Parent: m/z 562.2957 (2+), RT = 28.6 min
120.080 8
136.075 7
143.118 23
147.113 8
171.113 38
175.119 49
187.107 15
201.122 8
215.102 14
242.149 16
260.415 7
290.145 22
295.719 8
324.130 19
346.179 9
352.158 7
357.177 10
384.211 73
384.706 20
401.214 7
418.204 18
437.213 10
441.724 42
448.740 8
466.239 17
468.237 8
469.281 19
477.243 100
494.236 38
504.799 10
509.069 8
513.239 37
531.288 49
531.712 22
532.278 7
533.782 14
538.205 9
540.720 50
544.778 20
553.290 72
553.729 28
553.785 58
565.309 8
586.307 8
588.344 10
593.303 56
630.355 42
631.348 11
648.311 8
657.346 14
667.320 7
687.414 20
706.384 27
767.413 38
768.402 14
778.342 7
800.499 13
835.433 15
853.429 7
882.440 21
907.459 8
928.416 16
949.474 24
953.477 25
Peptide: GLADHVLQDR
Chance of being right: 0.99
Mods: none; Calculated monoisotopic mass: 1122.5782 Da; Error: -1.2 ppm; Backbone bonds with an ion: 9 of 9; Neutral mass: 1122.577 Da
Ions assigned: 143.12 [a2]; 171.11 [b2]; 175.12 [y1]; 242.15 [b3]; 290.15 [y2]; 324.13 [int ADH]; 352.16 [int DHV]; 357.18 [b4]; 384.21 [y6++]; 418.20 [y3]; 437.21 [int LADH]; 441.72 [y7++]; 466.24 [b9-H2O++]; 468.24 [y8-H2O++]; 477.24 [y8++]; 494.24 [b5]; 531.29 [y4]; 533.78 [y9++]; 553.29 [p-H2O++]; 553.79 [p-NH3++]; 565.31 [a6]; 593.30 [b6]; 630.36 [y5]; 706.38 [b7]; 767.41 [y6]; 882.44 [y7]; 949.47 [b9]; 953.48 [y8]

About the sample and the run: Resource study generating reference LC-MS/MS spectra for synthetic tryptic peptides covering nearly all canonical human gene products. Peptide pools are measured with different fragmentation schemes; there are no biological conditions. Sample details: run type: standard. Fragmentation method: HCD. Material: synthetic peptides.